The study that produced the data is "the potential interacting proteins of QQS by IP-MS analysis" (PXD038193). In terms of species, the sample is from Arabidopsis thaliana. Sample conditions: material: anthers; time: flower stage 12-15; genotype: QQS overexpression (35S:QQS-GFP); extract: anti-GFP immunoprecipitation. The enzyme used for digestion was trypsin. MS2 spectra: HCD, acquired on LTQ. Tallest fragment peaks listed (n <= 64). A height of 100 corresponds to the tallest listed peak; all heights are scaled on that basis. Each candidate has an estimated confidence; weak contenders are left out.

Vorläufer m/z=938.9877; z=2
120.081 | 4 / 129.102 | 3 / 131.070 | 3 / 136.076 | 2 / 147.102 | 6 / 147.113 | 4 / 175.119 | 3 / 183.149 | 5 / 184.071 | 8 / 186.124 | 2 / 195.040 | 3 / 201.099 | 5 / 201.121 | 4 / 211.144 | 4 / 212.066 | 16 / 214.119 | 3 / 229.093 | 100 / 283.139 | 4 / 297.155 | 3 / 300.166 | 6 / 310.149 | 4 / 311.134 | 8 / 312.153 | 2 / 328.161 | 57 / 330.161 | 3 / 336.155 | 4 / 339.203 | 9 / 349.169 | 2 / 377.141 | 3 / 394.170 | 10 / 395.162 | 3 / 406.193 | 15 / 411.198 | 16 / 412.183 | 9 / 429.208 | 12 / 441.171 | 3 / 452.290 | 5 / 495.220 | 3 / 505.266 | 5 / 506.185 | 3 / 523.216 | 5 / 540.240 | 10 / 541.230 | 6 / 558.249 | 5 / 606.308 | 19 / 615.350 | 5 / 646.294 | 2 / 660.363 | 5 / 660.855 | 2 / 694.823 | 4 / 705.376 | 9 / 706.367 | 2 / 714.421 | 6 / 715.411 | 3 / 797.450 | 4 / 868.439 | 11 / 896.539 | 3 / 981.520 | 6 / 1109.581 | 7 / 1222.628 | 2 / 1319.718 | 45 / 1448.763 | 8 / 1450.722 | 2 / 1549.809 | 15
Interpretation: NNVTEPIQLYVTVGSDK (99%)
Modifications: none | Chemical formula: C82H133N21O29 | Precursor error: +1.6 ppm | Bond coverage: 13 of 16 | Residues whose order the peaks leave open: P6-I7, S15-D16
Annotated peaks: 229.09: b2, 328.16: b3, 1319.72: y12, 606.31: y6, 411.20: b4-H2O, 212.07: b2-NH3, 1549.81: y14, 406.19: y4, 429.21: b4, 868.44: y8, 540.24: b5-H2O, 412.18: b4-NH3, 339.20: internal PIQ, 705.38: y7, 311.13: b3-NH3, 1448.76: y13, 1109.58: y10, 981.52: y9, 300.17: a3, 541.23: b5-NH3, 714.42: internal PIQLYV, 615.35: internal PIQLY, 505.27: y5, 201.10: a2, 183.15: internal PI-CO, 558.25: b5, 660.36: y12(2+), 201.12: internal VT, 211.14: internal PI, 147.11: y1, 310.15: b3-H2O, 214.12: internal NV, 129.10: y1-H2O, 136.08: Imm-Y, 186.12: internal NV-CO, 349.17: y3